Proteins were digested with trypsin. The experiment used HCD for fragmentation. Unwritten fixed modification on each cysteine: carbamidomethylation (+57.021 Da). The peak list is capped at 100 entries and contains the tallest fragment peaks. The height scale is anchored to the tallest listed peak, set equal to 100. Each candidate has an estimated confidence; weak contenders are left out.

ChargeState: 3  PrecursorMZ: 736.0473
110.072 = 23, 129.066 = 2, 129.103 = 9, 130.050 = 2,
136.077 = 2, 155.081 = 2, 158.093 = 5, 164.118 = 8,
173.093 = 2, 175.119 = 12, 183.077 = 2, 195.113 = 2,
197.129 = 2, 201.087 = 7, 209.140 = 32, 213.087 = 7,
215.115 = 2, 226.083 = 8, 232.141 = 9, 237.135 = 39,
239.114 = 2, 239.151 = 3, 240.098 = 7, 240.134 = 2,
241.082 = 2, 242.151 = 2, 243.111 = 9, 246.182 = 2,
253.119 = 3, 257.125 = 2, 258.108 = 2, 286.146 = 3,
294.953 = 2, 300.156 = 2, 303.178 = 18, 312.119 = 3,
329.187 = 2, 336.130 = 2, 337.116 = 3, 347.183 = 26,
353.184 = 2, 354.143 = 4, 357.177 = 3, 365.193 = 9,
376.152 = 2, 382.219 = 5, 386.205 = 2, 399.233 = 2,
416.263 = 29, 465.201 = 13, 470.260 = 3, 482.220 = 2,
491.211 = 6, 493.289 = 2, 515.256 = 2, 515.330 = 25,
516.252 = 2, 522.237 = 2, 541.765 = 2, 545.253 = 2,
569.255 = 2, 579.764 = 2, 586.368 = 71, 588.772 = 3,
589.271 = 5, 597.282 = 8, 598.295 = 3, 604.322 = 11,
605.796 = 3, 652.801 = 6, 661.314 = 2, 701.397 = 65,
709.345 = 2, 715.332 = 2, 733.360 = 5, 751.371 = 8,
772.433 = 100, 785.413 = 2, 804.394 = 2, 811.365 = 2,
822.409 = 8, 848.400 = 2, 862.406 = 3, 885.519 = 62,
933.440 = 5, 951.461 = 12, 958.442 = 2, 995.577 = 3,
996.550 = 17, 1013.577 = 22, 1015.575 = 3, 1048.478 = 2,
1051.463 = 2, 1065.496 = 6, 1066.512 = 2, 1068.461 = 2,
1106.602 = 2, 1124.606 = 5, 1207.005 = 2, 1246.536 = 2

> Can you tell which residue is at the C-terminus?
Residue: arginine (R).

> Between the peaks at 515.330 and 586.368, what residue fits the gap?
For a gap of 71.038, the match is alanine (A), with residue mass 71.037.

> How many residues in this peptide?
20 amino acid residues.

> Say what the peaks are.
175.119 = y_1, 232.141 = y_2, 303.178 = y_3, 416.263 = y_4, 515.330 = y_5, 586.368 = y_6, 701.397 = y_7, 772.433 = y_8, 885.519 = y_9, 1013.577 = y_10, 237.135 = b_2, 365.193 = b_3, 493.289 = b_4, 751.371 = b_6, 822.409 = b_7, 951.461 = b_8, 1065.496 = b_9, 597.282 = b_10^2, 661.314 = b_11^2, 158.093 = y_1-17, 215.115 = y_2-17, 399.233 = y_4-17, 996.550 = y_10-17, 1124.606 = y_11-17, 347.183 = b_3-18, 604.322 = b_5-18, 733.360 = b_6-18, 804.394 = b_7-18, 933.440 = b_8-18, 1048.478 = b_9-17, 588.772 = b_10-17^2, 652.801 = b_11-17^2, 709.345 = b_12-17^2, 209.140 = a_2, 129.066 = internal-AG, 173.093 = internal-EA-28, 183.077 = internal-EA-18, 201.087 = internal-EA, 242.151 = internal-QL, 243.111 = internal-NQ, 257.125 = internal-QQ, 258.108 = internal-ADA, 300.156 = internal-LAD, 357.177 = internal-ADAV, 386.205 = internal-QKQ[+0.9840], 110.072 = imm(H)

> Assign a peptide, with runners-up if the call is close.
{"HVQKQ[+0.9840]EAENQQLADAVLAGR": "99%"}

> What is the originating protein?
Polyamine-modulated factor 1 (PMF1, Q6P1K2), residues 151 to 170.

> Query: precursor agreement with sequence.
Computed m/z 736.0452, giving +2.8 ppm error.